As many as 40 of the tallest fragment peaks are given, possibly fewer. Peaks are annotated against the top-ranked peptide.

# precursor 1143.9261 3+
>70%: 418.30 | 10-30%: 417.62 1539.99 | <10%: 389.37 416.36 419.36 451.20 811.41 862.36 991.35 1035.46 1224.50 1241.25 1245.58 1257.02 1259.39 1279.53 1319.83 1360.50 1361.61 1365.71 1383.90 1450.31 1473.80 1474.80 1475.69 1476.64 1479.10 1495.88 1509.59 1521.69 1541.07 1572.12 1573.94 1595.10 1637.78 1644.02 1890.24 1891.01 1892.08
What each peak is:
451.20,y3 +YLR
1539.99,y13
418.30,b1 +(itraq8)-L
1891.01,b14
1637.78,y14-NH3
419.36,b1 isotope
1541.07,y13 isotope
1892.08,b14 isotope
Peptide: (itraq8)-LLPVEPC(cam)DLTEGFDPSVPPRTPQEYLR
Confidence: 90%
PTMs: an iTRAQ 8-plex tag on the N-terminus and carbamidomethylation on C7
Molecular formula: C147[13C]7H241N38[15N]O47S
Theoretical neutral mass: 3428.7593 Da
Intensity explained: 63%
Neutral mass: 3428.756 Da
Residues whose order the peaks leave open: L2-D14, P15-E24, Y25-R27

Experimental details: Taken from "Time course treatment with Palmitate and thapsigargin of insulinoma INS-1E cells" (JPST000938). The biological source of the sample is Rattus rattus. Rat INS-1E insulinoma cells were treated with palmitate or thapsigargin over a time course (0, 4, 16, 24 h) in biological duplicate, each set labelled with iTRAQ 8-plex. The study maps the beta-cell proteome response to lipotoxicity and ER stress. Recorded for this sample: material: INS-1E insulinoma cells; strain: INS-1E. Protease for the digest: trypsin. Spectra from LTQ Orbitrap Velos, fragmentation method CID. Fragment tolerance: 0.5 m/z.